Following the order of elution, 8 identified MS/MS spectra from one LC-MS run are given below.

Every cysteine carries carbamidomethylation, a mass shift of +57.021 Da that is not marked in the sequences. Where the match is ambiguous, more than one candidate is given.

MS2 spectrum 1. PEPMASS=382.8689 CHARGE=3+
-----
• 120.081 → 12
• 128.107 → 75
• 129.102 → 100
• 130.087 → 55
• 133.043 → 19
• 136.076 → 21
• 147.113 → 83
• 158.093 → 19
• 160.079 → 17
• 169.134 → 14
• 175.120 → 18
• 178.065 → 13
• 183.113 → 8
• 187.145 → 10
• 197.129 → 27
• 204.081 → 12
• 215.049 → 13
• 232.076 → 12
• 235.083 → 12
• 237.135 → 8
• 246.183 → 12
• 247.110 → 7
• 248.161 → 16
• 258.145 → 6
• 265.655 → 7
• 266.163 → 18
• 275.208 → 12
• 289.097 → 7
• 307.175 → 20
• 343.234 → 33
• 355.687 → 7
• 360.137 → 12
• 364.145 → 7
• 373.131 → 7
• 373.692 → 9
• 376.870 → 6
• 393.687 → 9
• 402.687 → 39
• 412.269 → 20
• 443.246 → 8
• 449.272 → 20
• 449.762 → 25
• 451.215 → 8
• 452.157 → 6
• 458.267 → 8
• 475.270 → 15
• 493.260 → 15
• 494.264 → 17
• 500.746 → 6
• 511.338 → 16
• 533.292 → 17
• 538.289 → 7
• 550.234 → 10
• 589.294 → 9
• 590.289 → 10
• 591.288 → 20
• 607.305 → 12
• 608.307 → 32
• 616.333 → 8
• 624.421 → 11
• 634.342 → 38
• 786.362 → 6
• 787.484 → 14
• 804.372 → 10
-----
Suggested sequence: RKDGTMDPVK
Match confidence: near certain
Theoretical neutral mass: 1145.5863 Da | Cleavages seen: 5 of 9 | Organism: Dicentrarchus labrax
Assigned peaks: 147.11 [y1], 246.18 [y2], 343.23 [y3], 458.27 [y4], 589.29 [y5], 804.37 [b7], 402.69 [b7++], 451.22 [b8++], 500.75 [b9++], 129.10 [y1-H2O], 130.09 [y1-NH3], 786.36 [b7-H2O], 393.69 [b7-H2O++], 376.87 [prec-H2O+++]
Likely also present: ACQYIVHKK (3+, m/z 382.87): 232.08 [b2], 275.21 [y2], 360.14 [b3], 412.27 [y3], 511.34 [y4], 624.42 [y5], 787.48 [y6]

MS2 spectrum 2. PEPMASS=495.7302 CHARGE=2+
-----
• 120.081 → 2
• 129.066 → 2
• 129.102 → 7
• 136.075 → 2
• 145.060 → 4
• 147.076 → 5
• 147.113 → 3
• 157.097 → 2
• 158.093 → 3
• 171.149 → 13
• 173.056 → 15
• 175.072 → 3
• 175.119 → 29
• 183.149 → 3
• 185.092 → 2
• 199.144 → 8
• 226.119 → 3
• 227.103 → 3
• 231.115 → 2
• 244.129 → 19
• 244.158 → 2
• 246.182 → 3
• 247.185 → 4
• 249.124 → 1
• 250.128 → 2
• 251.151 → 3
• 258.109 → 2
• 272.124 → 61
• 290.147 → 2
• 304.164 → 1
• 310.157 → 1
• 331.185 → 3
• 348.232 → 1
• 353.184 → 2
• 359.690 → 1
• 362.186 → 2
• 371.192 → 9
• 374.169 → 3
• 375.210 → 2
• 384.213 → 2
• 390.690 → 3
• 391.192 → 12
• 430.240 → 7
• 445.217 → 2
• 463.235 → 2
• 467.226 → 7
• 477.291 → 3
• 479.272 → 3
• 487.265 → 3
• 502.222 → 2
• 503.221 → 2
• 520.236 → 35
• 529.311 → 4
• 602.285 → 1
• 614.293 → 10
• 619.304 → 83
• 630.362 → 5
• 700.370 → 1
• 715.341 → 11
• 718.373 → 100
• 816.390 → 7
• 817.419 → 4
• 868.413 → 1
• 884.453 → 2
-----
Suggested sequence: SSTTFYER
Match confidence: very likely
Theoretical neutral mass: 989.4454 Da | Cleavages seen: 6 of 7 | Organism: Dicentrarchus labrax
Assigned peaks: 175.12 [y1], 304.16 [y2], 467.23 [y3], 614.29 [y4], 715.34 [y5], 816.39 [y6], 175.07 [b2], 158.09 [y1-NH3], 258.11 [b3-H2O], 147.08 [a2], 120.08 [imm F], 136.08 [imm Y]
Likely also present: DGVVVETDR (2+, m/z 495.25): 173.06 [b2], 272.12 [b3], 290.15 [y2], 371.19 [b4], 391.19 [y3], 520.24 [y4], 619.30 [y5], 718.37 [y6]

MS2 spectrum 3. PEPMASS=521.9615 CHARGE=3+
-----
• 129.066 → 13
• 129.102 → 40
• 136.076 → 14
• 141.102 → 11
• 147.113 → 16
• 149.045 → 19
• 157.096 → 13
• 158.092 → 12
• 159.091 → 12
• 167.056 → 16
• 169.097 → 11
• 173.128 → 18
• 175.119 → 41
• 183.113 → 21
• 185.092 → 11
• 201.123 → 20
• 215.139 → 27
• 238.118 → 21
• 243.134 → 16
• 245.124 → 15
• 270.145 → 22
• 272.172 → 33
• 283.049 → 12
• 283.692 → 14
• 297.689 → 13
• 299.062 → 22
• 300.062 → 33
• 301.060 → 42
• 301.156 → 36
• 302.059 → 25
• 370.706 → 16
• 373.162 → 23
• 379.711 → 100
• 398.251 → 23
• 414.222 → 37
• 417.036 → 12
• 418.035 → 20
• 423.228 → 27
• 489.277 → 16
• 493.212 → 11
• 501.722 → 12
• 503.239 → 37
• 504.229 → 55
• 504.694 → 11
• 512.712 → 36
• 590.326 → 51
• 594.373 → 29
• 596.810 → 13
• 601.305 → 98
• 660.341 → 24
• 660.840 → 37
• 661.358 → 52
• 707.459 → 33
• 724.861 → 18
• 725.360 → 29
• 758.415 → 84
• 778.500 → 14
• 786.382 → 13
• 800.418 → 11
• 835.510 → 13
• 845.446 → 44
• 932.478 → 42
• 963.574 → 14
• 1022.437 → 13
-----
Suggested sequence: RIQPVLAGQPGQSGR
Match confidence: near certain
Theoretical neutral mass: 1562.8641 Da | Cleavages seen: 7 of 14 | Organism: Dicentrarchus labrax
Assigned peaks: 175.12 [y1], 601.31 [y6], 301.16 [y6++], 786.38 [y8], 398.25 [b3], 594.37 [b5], 297.69 [b5++], 707.46 [b6], 778.50 [b7], 835.51 [b8], 963.57 [b9], 158.09 [y1-NH3]

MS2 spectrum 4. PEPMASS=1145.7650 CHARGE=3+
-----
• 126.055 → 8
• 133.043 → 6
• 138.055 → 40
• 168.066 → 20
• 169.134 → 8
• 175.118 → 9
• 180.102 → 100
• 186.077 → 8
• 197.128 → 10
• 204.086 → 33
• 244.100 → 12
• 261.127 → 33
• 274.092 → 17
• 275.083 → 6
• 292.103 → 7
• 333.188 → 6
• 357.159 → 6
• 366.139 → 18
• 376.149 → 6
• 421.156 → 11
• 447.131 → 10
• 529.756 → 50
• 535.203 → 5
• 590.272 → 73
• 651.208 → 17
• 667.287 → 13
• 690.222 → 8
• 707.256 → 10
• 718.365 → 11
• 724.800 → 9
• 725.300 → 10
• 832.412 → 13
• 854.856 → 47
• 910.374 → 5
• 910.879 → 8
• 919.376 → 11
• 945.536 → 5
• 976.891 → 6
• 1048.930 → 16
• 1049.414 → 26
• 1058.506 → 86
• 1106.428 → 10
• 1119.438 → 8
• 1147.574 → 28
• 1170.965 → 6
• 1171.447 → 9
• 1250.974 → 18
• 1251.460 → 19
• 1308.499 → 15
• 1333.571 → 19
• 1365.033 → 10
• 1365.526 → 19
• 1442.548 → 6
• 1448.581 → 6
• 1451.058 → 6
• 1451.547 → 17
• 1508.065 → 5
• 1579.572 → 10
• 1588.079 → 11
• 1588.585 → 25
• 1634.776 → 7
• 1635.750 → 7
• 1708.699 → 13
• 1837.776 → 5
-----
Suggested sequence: LM[+15.9949]CNGDLDCEDGSDEPYDCDPENKPCGTR
Match confidence: near certain
Theoretical neutral mass: 3434.2738 Da | Cleavages seen: 20 of 28 | Organism: Dicentrarchus labrax
Assigned peaks: 175.12 [y1], 333.19 [y3], 590.27 [y5], 718.37 [y6], 832.41 [y7], 1058.51 [y9], 529.76 [y9++], 1333.57 [y11], 667.29 [y11++], 1448.58 [y12], 724.80 [y12++], 1708.70 [y14], 854.86 [y14++], 1837.78 [y15], 919.38 [y15++], 976.89 [y16++], 1048.93 [y18++], 1106.43 [y19++], 1170.97 [y20++], 1250.97 [y21++], 1308.50 [y22++], 1365.03 [y23++], 1451.06 [y25++], 1508.07 [y26++], 1588.08 [y27++], 261.13 [b2], 421.16 [b3], 535.20 [b4], 707.26 [b6], 910.37 [y15-H2O++], 910.88 [y15-NH3++], 1442.55 [y25-NH3++], 1579.57 [y27-NH3++], 197.13 [b2-CH4SO], 357.16 [b3-CH4SO], 690.22 [b6-NH3], 275.08 [int. CN], 376.15 [int. PYD], 447.13 [int. CNGD], 651.21 [int. PYDCD], 133.04 [imm C(cam)], 725.30 [y12++ isotope], 1365.53 [y23++ isotope], 1588.59 [y27++ isotope]

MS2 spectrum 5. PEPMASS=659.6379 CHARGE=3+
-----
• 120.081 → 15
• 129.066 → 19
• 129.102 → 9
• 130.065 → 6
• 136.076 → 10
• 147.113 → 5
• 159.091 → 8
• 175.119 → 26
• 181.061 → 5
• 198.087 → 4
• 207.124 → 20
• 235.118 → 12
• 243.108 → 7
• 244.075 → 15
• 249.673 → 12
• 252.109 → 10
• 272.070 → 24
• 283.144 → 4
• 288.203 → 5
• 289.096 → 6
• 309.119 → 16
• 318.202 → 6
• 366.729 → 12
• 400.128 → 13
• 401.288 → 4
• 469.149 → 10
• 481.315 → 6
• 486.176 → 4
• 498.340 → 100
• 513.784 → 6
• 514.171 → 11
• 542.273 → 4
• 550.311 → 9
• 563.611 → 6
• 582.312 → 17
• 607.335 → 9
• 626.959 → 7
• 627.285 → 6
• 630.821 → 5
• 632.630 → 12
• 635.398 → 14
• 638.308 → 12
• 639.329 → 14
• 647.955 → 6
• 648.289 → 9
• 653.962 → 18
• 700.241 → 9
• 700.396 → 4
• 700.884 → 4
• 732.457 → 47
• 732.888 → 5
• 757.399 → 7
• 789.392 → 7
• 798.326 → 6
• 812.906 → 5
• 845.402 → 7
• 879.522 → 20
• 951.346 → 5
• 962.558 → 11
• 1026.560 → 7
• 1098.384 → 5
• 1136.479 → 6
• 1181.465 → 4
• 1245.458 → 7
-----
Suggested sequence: [-17.0265]-QCQNWNHM[+15.9949]FPHPIIR
Match confidence: near certain
Theoretical neutral mass: 1975.8934 Da | Cleavages seen: 13 of 14 | Organism: Dicentrarchus labrax
Assigned peaks: 175.12 [y1], 288.20 [y2], 401.29 [y3], 498.34 [y4], 249.67 [y4++], 635.40 [y5], 318.20 [y5++], 732.46 [y6], 366.73 [y6++], 879.52 [y7], 1026.56 [y8], 513.78 [y8++], 582.31 [y9++], 639.33 [y10++], 789.39 [y12++], 272.07 [b2], 400.13 [b3], 514.17 [b4], 951.35 [b7], 1098.38 [b8], 1245.46 [b9], 481.32 [y4-NH3], 962.56 [y8-CH4SO], 550.31 [y9-CH4SO++], 607.34 [y10-CH4SO++], 630.82 [y10-NH3++], 757.40 [y12-CH4SO++], 1181.47 [b9-CH4SO], 244.08 [a2], 486.18 [a4], 638.31 [prec-CH4SO+++], 653.96 [prec-NH3+++], 207.12 [int. PH-CO], 235.12 [int. PH], 243.11 [int. QN], 252.11 [int. NH], 289.10 [int. CQ], 120.08 [imm F], 159.09 [imm W]

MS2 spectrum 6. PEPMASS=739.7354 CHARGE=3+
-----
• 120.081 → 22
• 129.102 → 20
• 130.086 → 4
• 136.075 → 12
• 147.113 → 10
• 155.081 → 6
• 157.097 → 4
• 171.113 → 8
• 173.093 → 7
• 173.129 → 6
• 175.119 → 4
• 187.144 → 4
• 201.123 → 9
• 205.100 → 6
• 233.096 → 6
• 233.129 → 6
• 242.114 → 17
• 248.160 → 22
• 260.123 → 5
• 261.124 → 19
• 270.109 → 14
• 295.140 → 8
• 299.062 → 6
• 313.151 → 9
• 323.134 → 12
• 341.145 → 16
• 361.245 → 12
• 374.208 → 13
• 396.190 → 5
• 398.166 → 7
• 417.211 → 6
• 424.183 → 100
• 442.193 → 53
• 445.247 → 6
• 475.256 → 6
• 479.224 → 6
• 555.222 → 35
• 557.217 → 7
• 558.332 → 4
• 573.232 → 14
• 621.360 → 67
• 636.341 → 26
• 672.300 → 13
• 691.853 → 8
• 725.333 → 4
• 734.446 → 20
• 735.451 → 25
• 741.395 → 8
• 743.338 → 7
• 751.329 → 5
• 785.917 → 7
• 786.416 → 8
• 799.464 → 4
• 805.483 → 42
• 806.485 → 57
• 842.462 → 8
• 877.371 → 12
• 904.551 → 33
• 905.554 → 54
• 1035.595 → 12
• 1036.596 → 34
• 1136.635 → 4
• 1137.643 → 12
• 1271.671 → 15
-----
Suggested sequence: VTFSVLGLEPGEHTLTFTLR
Match confidence: very likely
Theoretical neutral mass: 2216.1841 Da | Cleavages seen: 5 of 19
Assigned peaks: 175.12 [y1], 1271.67 [y11], 636.34 [y11++], 785.92 [y14++], 842.46 [y15++], 201.12 [b2], 691.85 [y12-H2O++], 417.21 [b4-H2O], 799.46 [b8-H2O], 173.13 [a2], 120.08 [imm F], 786.42 [y14++ isotope]

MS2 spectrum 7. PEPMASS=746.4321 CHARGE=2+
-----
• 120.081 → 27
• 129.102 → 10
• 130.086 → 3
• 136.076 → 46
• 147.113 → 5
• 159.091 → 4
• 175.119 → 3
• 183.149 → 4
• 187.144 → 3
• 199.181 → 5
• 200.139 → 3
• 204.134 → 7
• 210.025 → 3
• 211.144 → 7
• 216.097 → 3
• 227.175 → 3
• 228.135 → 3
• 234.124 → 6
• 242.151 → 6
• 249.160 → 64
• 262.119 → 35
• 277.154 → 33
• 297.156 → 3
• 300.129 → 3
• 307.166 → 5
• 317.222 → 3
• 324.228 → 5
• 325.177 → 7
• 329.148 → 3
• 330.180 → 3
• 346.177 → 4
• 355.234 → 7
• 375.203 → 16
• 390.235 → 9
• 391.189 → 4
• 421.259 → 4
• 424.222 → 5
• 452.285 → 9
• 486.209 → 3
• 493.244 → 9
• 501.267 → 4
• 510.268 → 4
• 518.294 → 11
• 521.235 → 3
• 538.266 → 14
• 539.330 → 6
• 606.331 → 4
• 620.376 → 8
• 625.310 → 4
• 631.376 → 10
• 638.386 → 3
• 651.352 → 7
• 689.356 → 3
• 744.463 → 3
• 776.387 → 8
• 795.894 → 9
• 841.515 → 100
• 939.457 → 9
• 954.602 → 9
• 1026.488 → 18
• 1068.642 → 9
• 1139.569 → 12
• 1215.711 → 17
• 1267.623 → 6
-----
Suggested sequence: YIFNIPLIQSVGK
Match confidence: near certain
Theoretical neutral mass: 1490.8497 Da | Cleavages seen: 10 of 12 | Organism: Dicentrarchus labrax
Assigned peaks: 147.11 [y1], 204.13 [y2], 390.24 [y4], 518.29 [y5], 631.38 [y6], 744.46 [y7], 841.52 [y8], 421.26 [y8++], 954.60 [y9], 1068.64 [y10], 1215.71 [y11], 277.15 [b2], 424.22 [b3], 538.27 [b4], 651.35 [b5], 129.10 [y1-H2O], 130.09 [y1-NH3], 501.27 [y5-NH3], 521.24 [b4-NH3], 249.16 [a2], 510.27 [a4], 183.15 [int. IP-CO], 200.14 [int. NI-CO], 211.14 [int. IP], 216.10 [int. QS], 228.14 [int. NI], 234.12 [int. FN-CO], 242.15 [int. IQ], 262.12 [int. FN], 324.23 [int. IPL], 375.20 [int. IFN], 452.29 [int. PLIQ], 638.39 [int. PLIQSV], 120.08 [imm F], 136.08 [imm Y]
Likely also present: ILQLSYSLNSEAR (2+, m/z 747.40): 175.12 [y1], 227.18 [b2], 355.23 [b3], 689.36 [y6], 776.39 [y7], 939.46 [y8], 1026.49 [y9], 1139.57 [y10], 1267.62 [y11]

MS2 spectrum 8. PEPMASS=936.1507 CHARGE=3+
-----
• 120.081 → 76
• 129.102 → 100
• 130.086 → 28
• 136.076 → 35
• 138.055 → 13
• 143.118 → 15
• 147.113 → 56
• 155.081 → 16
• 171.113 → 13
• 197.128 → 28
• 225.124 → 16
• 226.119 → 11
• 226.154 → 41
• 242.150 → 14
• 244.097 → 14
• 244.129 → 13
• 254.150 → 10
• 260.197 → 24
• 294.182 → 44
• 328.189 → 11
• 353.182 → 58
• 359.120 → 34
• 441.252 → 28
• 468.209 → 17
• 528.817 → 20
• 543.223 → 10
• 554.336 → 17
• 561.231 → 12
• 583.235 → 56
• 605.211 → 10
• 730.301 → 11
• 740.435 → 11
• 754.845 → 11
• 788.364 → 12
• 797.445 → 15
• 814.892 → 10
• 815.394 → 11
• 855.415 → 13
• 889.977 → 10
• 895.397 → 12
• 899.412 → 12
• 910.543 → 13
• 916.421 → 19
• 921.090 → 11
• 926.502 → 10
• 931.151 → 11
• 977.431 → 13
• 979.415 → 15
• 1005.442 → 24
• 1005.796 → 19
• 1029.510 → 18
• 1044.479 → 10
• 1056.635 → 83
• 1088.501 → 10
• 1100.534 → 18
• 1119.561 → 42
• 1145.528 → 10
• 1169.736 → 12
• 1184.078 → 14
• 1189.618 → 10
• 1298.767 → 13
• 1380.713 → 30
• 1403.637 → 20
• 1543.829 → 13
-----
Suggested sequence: DADKMNLQIAYNMEIPKEILSELK
Match confidence: very likely
Theoretical neutral mass: 2805.4293 Da | Cleavages seen: 11 of 23 | Organism: Dicentrarchus labrax
Assigned peaks: 147.11 [y1], 260.20 [y2], 1056.64 [y9], 528.82 [y9++], 1169.74 [y10], 1298.77 [y11], 1543.83 [y13], 561.23 [b5], 788.36 [b7], 916.42 [b8], 1029.51 [b9], 1100.53 [b10], 754.85 [b13++], 129.10 [y1-H2O], 130.09 [y1-NH3], 543.22 [b5-H2O], 1044.48 [b18-NH3++], 136.08 [imm Y]

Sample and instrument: The sample derives from Dicentrarchus labrax. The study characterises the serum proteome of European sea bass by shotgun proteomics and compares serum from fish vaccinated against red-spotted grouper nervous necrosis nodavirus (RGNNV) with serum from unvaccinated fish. Experimental condition: material: blood serum. Proteolysis was carried out with trypsin. Spectra were acquired on Orbitrap Exploris 480.